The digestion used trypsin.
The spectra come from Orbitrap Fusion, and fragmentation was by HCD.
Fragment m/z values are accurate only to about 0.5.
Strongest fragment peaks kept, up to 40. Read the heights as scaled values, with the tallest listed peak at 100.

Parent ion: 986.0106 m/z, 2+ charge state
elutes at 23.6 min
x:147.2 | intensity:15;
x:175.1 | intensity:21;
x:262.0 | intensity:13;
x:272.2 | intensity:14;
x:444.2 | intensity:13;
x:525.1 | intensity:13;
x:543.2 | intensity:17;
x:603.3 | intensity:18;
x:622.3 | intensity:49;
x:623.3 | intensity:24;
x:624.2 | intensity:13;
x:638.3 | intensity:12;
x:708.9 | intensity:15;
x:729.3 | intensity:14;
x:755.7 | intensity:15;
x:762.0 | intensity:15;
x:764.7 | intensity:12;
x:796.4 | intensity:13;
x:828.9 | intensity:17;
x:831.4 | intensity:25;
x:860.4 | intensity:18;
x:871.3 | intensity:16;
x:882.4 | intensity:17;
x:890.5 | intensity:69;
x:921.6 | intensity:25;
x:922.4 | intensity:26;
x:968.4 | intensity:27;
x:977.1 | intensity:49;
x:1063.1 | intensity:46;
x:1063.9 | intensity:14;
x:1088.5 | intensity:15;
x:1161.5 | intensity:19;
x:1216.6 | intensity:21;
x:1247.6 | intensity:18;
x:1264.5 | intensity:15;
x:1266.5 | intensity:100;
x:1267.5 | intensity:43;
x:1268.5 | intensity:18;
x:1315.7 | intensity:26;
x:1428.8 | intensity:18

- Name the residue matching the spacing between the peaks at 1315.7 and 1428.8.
  Between the peaks lies a gap of 113.1, matching leucine or isoleucine (L/I), for which the residue mass is 113.1.

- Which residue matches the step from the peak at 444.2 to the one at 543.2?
  Gap: 99.0 | Match: valine (V) | Residue mass: 99.1

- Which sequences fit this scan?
  1. EGQEVIVQIDKEERGNK, probability 99%

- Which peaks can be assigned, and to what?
  147.2  y1
444.2  b4
525.1  b5-H2O
543.2  b5
603.3  y5
638.3  b6-H2O
764.7  y13²⁺
828.9  y14²⁺
860.4  y7
921.6  y16²⁺
977.1  prec-H2O²⁺
1088.5  y9
1216.6  y10
1315.7  y11
1428.8  y12

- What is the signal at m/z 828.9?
  The m/z 828.9 peak is y14²⁺, meaning the last 14 residues (EVIVQIDKEERGNK), charge 2+.

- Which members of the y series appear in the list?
  y1, y5, y7, y9, y10, y11, y12, y13, y14 and y16.